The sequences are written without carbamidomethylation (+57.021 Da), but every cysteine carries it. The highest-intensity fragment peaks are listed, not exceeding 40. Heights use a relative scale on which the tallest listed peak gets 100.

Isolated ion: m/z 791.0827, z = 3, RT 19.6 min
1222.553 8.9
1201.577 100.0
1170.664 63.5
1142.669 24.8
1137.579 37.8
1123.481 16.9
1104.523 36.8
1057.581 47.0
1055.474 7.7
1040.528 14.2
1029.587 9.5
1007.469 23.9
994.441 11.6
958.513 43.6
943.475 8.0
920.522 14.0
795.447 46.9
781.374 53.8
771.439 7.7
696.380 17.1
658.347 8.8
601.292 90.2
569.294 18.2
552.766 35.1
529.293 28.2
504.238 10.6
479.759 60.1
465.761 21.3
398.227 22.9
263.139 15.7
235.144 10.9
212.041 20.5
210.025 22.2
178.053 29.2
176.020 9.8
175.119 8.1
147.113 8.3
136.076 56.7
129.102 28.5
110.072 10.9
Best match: GSVRAPQVYVLPPPEEEM[Oxidation]TKK
Assignment confidence: 0.90
Lower-ranked matches: none
Mods: oxidation on M18
Monoisotopic mass: 2370.2253 Da
Precursor error: +0.4 ppm
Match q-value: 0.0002
Order not fixed by the main ion series: G1-Q7, P14-E15, E16-K20
Fragment assignments:
1222.553 8.9 [?]
1201.577 100.0 [y10]
1170.664 63.5 [b11]
1142.669 24.8 [a11]
1137.579 37.8 [y10-64]
1123.481 16.9 [?]
1104.523 36.8 [y9]
1057.581 47.0 [b10]
1055.474 7.7 [?]
1040.528 14.2 [y9-64]
1029.587 9.5 [a10]
1007.469 23.9 [y8]
994.441 11.6 [?]
958.513 43.6 [b9]
943.475 8.0 [y8-64]
920.522 14.0 [?]
795.447 46.9 [b8]
781.374 53.8 [y6]
771.439 7.7 [?]
696.380 17.1 [b7]
658.347 8.8 [?]
601.292 90.2 [y10^2]
569.294 18.2 [y10-64^2]
552.766 35.1 [y9^2]
529.293 28.2 [b10^2]
504.238 10.6 [y8^2]
479.759 60.1 [b9^2]
465.761 21.3 [?]
398.227 22.9 [b8^2]
263.139 15.7 [internal VY]
235.144 10.9 [internal VY-28]
212.041 20.5 [?]
210.025 22.2 [?]
178.053 29.2 [?]
176.020 9.8 [?]
175.119 8.1 [?]
147.113 8.3 [y1]
136.076 56.7 [imm(Y)]
129.102 28.5 [y1-18]
110.072 10.9 [?]

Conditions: The biological material was derived from Mus musculus. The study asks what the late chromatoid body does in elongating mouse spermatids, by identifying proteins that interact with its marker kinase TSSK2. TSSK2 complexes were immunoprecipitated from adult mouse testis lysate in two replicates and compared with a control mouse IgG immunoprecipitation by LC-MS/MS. Experimental condition: strain: C57BL/6; material: testis lysate; treatment: anti-TSSK2 immunoprecipitation; extract: co-immunoprecipitation on Protein G beads. Digestion: trypsin. Instrument = Q Exactive HF; fragmentation = HCD.